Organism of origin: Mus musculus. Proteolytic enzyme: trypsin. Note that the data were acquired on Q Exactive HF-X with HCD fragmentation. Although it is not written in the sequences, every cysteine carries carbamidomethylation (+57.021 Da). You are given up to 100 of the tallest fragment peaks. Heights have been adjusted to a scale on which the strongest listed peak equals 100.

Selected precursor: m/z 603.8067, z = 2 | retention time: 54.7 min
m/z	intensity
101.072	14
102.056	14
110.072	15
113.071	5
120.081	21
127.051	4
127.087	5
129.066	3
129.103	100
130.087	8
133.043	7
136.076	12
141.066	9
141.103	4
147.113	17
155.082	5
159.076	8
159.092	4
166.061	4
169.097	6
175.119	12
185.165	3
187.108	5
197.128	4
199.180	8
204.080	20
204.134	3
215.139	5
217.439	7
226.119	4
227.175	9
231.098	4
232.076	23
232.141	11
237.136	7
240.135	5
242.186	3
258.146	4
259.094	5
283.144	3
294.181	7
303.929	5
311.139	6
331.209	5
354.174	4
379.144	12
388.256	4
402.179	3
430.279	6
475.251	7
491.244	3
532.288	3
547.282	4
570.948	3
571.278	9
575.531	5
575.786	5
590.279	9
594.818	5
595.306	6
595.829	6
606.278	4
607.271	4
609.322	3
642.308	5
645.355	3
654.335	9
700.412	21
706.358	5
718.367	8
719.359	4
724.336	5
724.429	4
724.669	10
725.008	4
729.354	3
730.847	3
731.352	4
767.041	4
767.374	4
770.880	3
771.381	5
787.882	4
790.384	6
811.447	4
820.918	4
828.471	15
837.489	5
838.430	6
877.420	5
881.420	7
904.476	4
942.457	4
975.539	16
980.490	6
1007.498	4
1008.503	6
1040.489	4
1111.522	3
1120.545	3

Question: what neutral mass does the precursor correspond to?
Subtract 1.00728 from the m/z and multiply the result by 2: 1205.599 Da.

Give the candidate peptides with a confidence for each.
- CAFQGNVVVGR, 0.99

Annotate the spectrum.
175.12 [y1], 232.14 [y2], 331.21 [y3], 430.28 [y4], 700.41 [y7], 828.47 [y8], 975.54 [y9], 232.08 [b2], 379.14 [b3], 811.45 [y8-NH3], 133.04 [a1], 204.08 [a2], 101.07 [imm. Q], 120.08 [imm. F]

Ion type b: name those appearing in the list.
b2 and b3.